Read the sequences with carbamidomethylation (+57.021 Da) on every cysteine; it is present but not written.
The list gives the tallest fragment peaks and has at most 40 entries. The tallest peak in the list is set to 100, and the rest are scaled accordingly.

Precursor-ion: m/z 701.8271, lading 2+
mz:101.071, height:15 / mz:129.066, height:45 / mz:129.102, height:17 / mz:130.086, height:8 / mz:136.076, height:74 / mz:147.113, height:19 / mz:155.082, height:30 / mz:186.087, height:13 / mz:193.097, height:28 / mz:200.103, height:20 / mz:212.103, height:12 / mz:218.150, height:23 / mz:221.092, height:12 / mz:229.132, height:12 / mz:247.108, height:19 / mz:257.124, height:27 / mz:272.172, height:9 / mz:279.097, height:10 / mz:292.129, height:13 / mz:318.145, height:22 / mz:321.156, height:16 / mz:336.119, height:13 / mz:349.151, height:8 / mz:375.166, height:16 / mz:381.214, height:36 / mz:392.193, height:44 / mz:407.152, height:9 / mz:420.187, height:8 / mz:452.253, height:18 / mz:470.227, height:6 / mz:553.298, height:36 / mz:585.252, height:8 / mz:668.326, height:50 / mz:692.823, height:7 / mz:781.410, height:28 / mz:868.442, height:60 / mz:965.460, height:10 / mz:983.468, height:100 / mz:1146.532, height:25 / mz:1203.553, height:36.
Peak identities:
* 101.071 = a2+
* 129.066 = b2+
* 129.102 = y1-H2O+
* 130.086 = y1-NH3+
* 136.076 = Y immonium
* 147.113 = y1+
* 186.087 = internal GAG
* 193.097 = internal GY-CO
* 200.103 = b3+
* 218.150 = y2+
* 221.092 = internal GY
* 229.132 = a4+
* 257.124 = b4+
* 279.097 = internal YD
* 292.129 = internal AGY
* 336.119 = internal GYD
* 349.151 = internal GAGY
* 381.214 = y3+
* 392.193 = a5+
* 420.187 = b5+
* 452.253 = y4+
* 553.298 = y5+
* 668.326 = y6+
* 692.823 = p-H2O++
* 781.410 = y7+
* 868.442 = y8+
* 965.460 = y9-H2O+
* 983.468 = y9+
* 1146.532 = y10+
* 1203.553 = y11+
Peptide candidates:
#1 AGAGYDSIDTAYAK, 0.99
Theoretical neutral mass: 1401.6412 Da; Precursor error: -1.1 ppm; Explained intensity: 85%; Bonds covered: 12 of 13; From protein: D-isomer specific 2-hydroxyacid dehydrogenase, catalytic domain protein (PBR_1994, D8DWG1); Taxon: Segatella baroniae; Observed mass: 1401.640 Da; Order not shown by the fragments: A1-G2

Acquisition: Biological source: Segatella baroniae B14. Recorded for this sample: strain: B14; material: cells; medium: M2-B. The protein sample was treated with trypsin for digestion. Spectra were recorded on Q Exactive HF using HCD fragmentation.